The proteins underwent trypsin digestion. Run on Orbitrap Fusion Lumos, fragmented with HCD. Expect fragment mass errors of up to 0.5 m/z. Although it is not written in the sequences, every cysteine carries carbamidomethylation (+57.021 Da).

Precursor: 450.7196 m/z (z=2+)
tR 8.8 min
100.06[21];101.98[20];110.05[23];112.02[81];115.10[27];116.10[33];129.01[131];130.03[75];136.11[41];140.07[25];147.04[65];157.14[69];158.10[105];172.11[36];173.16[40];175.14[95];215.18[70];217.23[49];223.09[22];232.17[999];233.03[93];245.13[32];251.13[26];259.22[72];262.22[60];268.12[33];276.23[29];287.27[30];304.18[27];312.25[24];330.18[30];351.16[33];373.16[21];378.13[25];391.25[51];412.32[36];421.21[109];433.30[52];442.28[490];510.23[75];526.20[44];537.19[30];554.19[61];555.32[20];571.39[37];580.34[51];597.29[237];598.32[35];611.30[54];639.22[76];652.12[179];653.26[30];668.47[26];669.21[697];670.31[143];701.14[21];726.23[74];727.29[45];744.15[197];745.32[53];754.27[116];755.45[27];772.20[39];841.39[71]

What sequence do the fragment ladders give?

A neutral mass of 899.425 Da follows from the precursor at m/z 450.7196 with charge 2+.

Starting from water plus a proton (19.018), the y series reads from the C-terminus:
y1 175.14: +156.12 = R
y2 232.17: +57.03 = G
y4 510.23: +278.06 = a gap that may be D + Y, or F + M, or M + M(+15.99) (this step gives no order)
y5 597.29: +87.06 = S
y6 744.15: +146.86 = F
Subtracting the last y ion from MH+: 156.28 = R

b ladder, starting at 1.007 for a proton, read from the N-terminus:
b2 304.18: +303.17 = a gap that may be F + R, or M(+15.99) + R (this step gives no order)
b3 391.25: +87.07 = S
b4 554.19: +162.94 = Y
b5 669.21: +115.02 = D
Beyond the last b ion, up to the whole peptide (MH+, less water): 213.21 = a gap that may be G + R, or N + V (this step gives no order)

Result: RFSYDGR, 899.425 Da (calculated).

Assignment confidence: confident
Peak assignments:
y2: 232.17
b5: 669.21
y5: 597.29
y6: 744.15
b5-NH3: 652.12
b5 isotope: 670.31
a1: 129.01
y1-NH3: 158.10
y1: 175.14
y4: 510.23
y1-H2O: 157.14
b4: 554.19
y6 isotope: 745.32
b3: 391.25
immonium Y: 136.11
y5 isotope: 598.32
b5-NH3 isotope: 653.26
b4-NH3: 537.19
y3-NH3: 330.18
a2: 276.23
b2: 304.18
b3-H2O: 373.16
b4 isotope: 555.32